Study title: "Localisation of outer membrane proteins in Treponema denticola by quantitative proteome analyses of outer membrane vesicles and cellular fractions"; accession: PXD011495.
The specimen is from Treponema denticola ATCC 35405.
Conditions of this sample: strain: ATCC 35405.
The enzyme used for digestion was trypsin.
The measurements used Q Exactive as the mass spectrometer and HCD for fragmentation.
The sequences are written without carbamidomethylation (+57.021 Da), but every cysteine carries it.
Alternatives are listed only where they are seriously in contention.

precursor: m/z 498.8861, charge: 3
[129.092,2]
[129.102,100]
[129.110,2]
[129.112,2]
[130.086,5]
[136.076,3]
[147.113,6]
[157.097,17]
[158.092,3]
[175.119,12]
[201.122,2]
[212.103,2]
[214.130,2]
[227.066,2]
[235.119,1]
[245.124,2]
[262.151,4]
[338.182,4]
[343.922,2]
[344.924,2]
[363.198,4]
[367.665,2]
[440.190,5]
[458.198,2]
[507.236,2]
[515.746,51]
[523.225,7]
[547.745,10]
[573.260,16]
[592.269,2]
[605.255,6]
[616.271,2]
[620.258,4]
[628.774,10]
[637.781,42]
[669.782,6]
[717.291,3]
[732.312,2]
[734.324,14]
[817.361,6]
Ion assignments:
mz,ion
175.119,y1 +R
262.151,y2 +S
363.198,y3 +T
523.225,y4 +C
734.324,y6 +PN
367.665,y6^2
547.745,y9^2 +GRM(+15.99)
605.255,y10^2 +D
669.782,y11^2 +E
157.097,b2 +GV
158.092,y1-NH3
245.124,y2-NH3
717.291,y6-NH3
817.361,y7-CH4SO
515.746,y9-CH4SO^2
573.260,y10-CH4SO^2
637.781,y11-CH4SO^2
129.102,a2
212.103,internal PN
214.130,internal GR
458.198,internal EDGR
129.112,Imm-R
Best candidate: GVEDGRM(+15.99)PNCTSR
Reliability: confident
Next best: none
Mods: oxidation on M7; Elemental formula: C56H95N21O23S2; Precursor mass error: +0.9 ppm; Precursor neutral mass: 1493.636 Da; Order taken from the database: G1-V2, G5-M7, P8-N9